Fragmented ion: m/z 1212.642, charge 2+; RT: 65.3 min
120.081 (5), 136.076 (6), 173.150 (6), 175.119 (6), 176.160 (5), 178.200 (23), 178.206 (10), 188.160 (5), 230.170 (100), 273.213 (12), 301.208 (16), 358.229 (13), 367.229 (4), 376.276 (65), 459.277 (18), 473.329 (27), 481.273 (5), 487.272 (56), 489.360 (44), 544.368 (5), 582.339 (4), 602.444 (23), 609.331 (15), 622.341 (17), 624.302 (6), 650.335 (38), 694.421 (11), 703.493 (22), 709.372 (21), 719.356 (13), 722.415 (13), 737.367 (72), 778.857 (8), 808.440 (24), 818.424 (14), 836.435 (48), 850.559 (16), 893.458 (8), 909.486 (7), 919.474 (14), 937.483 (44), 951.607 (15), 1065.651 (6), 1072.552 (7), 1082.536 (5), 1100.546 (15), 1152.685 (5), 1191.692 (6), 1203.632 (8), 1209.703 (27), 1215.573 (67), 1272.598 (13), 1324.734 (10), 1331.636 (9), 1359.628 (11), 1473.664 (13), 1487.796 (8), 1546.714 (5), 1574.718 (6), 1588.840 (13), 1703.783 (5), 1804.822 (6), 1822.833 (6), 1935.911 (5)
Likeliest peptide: [TMT6plex]-AGEYSVTYDGSNTFTILK[TMT6plex] [99%]
Modifications: a TMT 6/10/11-plex tag on the N-terminus and a TMT 6/10/11-plex tag on K18; Elemental formula: C104[13C]8H172N22[15N]2O35; Intensity explained: 86%; Cleavages seen: 17 of 17; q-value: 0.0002; From protein: Major urinary protein 20 (Mup20, Q5FW60); Protein positions: 96-113; Species: Mus musculus; Observed mass: 2423.269 Da; Order not fixed by the main ion series: none
Matched peaks: 120.081 imm(F); 136.076 imm(Y); 230.170 cleaved tag; 273.213 a1; 301.208 b1; 358.229 b2; 376.276 y1; 459.277 a3; 487.272 b3; 489.360 y2; 602.444 y3; 622.341 a4; 650.335 b4; 703.493 y4; 709.372 a5; 719.356 b5-H2O; 737.367 b5; 808.440 a6; 818.424 b6-H2O; 836.435 b6; 850.559 y5; 909.486 a7; 919.474 b7-H2O; 937.483 b7; 951.607 y6; 1065.651 y7; 1072.552 a8; 1082.536 b8-H2O; 1100.546 b8; 1152.685 y8; 1191.692 y9-H2O; 1203.632 p-H2O++; 1209.703 y9; 1215.573 b9; 1272.598 b10; 1324.734 y10; 1331.636 a11; 1359.628 b11; 1473.664 b12; 1487.796 y11; 1546.714 a13; 1574.718 b13; 1588.840 y12; 1703.783 b14-H2O; 1804.822 b15-H2O; 1822.833 b15; 1935.911 b16

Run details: The sample is from Mus musculus. Sample details: run type: fraction series; material: liver; genotype: Hlcs floxed; time: 24 h fasted; tmt mix: eGFP-injected control and iCre-injected Hlcs liver knockout; fraction: 6. Digestion: trypsin. The spectra come from Orbitrap Fusion Lumos, and fragmentation was by HCD.